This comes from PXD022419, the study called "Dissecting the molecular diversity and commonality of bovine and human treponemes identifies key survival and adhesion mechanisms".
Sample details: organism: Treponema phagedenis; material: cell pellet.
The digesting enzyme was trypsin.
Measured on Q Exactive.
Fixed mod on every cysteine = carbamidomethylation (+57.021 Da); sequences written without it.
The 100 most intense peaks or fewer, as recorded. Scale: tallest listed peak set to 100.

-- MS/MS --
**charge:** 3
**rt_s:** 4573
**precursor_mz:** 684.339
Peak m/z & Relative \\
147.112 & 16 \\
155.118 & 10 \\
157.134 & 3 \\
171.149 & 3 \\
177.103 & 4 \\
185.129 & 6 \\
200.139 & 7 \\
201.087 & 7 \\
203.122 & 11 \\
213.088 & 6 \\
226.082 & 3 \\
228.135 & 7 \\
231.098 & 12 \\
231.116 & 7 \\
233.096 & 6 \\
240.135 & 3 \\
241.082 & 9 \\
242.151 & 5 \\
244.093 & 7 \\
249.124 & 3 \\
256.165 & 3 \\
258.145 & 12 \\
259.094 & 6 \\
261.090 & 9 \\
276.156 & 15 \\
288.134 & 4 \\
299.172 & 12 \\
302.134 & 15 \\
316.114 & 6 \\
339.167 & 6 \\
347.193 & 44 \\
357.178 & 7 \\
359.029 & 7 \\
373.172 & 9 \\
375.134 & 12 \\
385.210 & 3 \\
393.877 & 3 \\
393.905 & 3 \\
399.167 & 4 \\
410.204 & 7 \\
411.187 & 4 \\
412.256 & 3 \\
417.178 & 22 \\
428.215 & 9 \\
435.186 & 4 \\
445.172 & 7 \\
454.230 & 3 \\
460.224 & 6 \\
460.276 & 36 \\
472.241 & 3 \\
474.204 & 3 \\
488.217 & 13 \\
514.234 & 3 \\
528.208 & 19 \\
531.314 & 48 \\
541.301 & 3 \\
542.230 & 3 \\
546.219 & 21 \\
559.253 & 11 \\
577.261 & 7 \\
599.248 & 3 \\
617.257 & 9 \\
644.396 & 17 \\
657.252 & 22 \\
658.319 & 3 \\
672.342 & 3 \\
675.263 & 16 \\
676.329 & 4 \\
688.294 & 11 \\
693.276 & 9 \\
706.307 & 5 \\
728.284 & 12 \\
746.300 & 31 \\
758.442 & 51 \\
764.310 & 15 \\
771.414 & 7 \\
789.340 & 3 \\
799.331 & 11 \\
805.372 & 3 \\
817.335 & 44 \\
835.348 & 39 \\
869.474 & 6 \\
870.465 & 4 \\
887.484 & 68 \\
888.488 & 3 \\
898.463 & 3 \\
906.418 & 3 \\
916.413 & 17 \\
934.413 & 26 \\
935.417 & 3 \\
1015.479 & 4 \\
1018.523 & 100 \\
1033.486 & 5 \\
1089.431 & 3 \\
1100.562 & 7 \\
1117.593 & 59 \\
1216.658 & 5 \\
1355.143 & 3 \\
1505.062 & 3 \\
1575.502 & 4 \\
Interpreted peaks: 147.112 is y1, 276.156 is y2, 347.193 is y3, 460.276 is y4, 531.314 is y5, 644.396 is y6, 758.442 is y7, 887.484 is y8, 1018.523 is y9, 1117.593 is y10, 1216.658 is y11, 259.094 is b2, 316.114 is b3, 693.276 is b6, 764.310 is b7, 835.348 is b8, 934.413 is b9, 1033.486 is b10, 258.145 is y2-H2O, 869.474 is y8-H2O, 870.465 is y8-NH3, 1100.562 is y10-NH3, 241.082 is b2-H2O, 445.172 is b4-H2O, 546.219 is b5-H2O, 675.263 is b6-H2O, 746.300 is b7-H2O, 817.335 is b8-H2O, 916.413 is b9-H2O, 1015.479 is b10-H2O, 231.098 is a2, 906.418 is a9, 157.134 is int(IA-CO), 185.129 is int(IA), 200.139 is int(NI-CO), 201.087 is int(EA), 203.122 is int(VM-CO), 226.082 is int(EN-H2O), 228.135 is int(NI), 231.116 is int(VM), 233.096 is int(ME-CO), 242.151 is int(AAV), 244.093 is int(EN), 249.124 is int(FT), 256.165 is int(AIA), 261.090 is int(ME), 299.172 is int(NIA), 302.134 is int(TEA), 339.167 is int(ENI-H2O), 357.178 is int(ENI), 373.172 is int(TEAA), 375.134 is int(MEN), 385.210 is int(AIAE), 412.256 is int(NIAI), 428.215 is int(ENIA), 435.186 is int(EGFT), 474.204 is int(VMEN), 488.217 is int(MENI), 888.488 is y8 M+1, 935.417 is b9 M+1
First choice: EEGFTEAAVVMENIAIAEK, 0.99
PTMs: none
Molecular formula: C89H143N21O32S
Observed mass: 2049.995 Da